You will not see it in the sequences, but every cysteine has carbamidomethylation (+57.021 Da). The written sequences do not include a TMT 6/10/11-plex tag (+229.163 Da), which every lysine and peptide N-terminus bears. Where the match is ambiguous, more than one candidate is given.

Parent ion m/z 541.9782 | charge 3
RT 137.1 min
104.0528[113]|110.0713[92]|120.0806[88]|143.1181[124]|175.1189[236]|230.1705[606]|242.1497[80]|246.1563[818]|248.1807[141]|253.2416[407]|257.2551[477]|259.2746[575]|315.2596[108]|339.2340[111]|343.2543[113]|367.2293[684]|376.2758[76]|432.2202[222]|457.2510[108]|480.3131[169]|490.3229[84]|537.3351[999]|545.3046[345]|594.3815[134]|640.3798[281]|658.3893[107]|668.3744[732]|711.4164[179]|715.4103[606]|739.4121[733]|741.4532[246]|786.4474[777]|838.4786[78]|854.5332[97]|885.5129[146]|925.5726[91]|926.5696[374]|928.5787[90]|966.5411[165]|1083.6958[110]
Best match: HIGMAVAGLLADAR 0.99
Mods: only the fixed ones
Chemical formula: C68[13C]4H123N20[15N]O19S
Mass error: -0.1 ppm
Intensity explained: 71%
Bonds covered: 12 of 13
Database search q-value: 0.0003
Protein: Proteasome subunit alpha type (MGAL_10B021000, A0A8B6CYK1)
Location: 73-86
Interpreted peaks: imm(M) 104.0528; imm(H) 110.0713; y1 175.1189; cleaved tag 230.1705; internal AVA 242.1497; y2 246.1563; a1 339.2340; b1 367.2293; y4 432.2202; b2 480.3131; b3 537.3351; y5 545.3046; y6-H2O 640.3798; y6 658.3893; b4 668.3744; a5 711.4164; y7 715.4103; b5 739.4121; y8 786.4474; b6 838.4786; y9 885.5129; b8 966.5411

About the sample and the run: Sample species: Mytilus galloprovincialis. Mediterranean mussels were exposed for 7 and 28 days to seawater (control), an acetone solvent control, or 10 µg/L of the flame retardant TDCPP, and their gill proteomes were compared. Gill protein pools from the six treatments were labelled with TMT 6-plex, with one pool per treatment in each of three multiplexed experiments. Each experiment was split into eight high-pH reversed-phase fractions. The proteins underwent trypsin digestion. The mass spectrometer was LTQ Orbitrap Elite.